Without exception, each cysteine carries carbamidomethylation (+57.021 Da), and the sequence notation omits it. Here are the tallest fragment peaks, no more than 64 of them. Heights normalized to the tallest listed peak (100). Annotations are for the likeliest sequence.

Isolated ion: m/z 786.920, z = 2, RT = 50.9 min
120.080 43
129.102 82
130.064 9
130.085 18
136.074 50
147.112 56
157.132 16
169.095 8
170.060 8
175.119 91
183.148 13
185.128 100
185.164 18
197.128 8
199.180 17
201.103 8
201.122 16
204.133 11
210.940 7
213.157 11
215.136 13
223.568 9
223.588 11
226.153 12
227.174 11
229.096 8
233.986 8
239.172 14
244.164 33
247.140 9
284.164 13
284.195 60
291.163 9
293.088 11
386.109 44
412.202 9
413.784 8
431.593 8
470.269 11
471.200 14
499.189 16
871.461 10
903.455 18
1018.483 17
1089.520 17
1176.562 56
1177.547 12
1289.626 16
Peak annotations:
147.112 y1
470.269 y4
903.455 y8
1018.483 y9
1089.520 y10
1176.562 y11
1289.626 y12
185.128 b2
284.195 b3
129.102 y1-H2O
130.085 y1-NH3
157.132 a2
185.164 int VL-CO
201.122 int LS
213.157 int VL
120.080 imm. F
Sequence: LAVLSADTGFQSVHK
Probability correct: 99%
Modified residues: none; Bonds covered: 8 of 14; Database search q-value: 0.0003; Observed mass: 1571.825 Da

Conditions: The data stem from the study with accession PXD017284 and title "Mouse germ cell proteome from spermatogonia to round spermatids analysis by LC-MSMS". The sample originates from Mus musculus. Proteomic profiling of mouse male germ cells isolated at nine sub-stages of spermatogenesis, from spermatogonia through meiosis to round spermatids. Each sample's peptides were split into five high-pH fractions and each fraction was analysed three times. The proteins were cleaved with trypsin. Peptides were fragmented with HCD and the spectra were recorded on Q Exactive HF.